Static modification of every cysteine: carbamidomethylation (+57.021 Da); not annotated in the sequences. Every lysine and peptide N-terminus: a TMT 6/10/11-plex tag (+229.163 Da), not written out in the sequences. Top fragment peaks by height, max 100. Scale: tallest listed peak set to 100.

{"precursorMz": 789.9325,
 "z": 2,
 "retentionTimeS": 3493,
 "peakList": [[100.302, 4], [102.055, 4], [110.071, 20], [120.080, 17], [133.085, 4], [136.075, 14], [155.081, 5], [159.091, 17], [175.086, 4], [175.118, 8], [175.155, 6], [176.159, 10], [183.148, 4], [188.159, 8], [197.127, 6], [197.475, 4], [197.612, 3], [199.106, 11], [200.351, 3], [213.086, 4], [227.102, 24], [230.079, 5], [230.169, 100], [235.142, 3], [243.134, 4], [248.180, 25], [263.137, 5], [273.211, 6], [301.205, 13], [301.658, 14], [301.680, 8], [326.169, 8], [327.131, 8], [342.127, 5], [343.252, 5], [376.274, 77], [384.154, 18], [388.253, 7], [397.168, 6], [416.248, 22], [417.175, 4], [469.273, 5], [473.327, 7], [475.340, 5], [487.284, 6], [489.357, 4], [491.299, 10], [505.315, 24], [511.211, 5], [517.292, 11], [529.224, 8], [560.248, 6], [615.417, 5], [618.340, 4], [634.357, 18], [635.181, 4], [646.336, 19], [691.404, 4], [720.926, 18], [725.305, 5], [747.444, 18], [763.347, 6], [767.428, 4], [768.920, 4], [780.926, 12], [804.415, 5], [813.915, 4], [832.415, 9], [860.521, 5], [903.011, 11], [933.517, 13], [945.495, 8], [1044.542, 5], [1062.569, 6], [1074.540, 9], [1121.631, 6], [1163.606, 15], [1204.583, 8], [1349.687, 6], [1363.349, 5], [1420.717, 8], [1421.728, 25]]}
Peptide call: WTEWIEEK - almost certain
Chemical formula: C69[13C]8H113N13[15N]2O20
From protein: Peroxiredoxin (DQK91_00535, A0A6P1ZPG7)
Protein positions: 84-91
Order not shown by the fragments: none
Explained peaks: 376.274: y1, 505.315: y2, 634.357: y3, 747.444: y4, 933.517: y5, 1062.569: y6, 1163.606: y7, 416.248: b1, 517.292: b2, 646.336: b3, 832.415: b4, 945.495: b5, 1074.540: b6, 1044.542: y6-H2O, 388.253: a1, 618.340: a3, 804.415: a4, 780.926: precursor-H2O++, 417.175: int(TEW), 102.055: Imm-E, 159.091: Imm-W, 230.169: whole tag

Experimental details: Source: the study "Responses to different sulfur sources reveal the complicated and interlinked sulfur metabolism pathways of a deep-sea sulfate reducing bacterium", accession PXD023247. Taxon: Oceanidesulfovibrio marinus. Recorded for this sample: run type: fraction series; strain: CS1; material: cells. Protease for the digest: trypsin. MS2 spectra: HCD, acquired on Q Exactive Plus.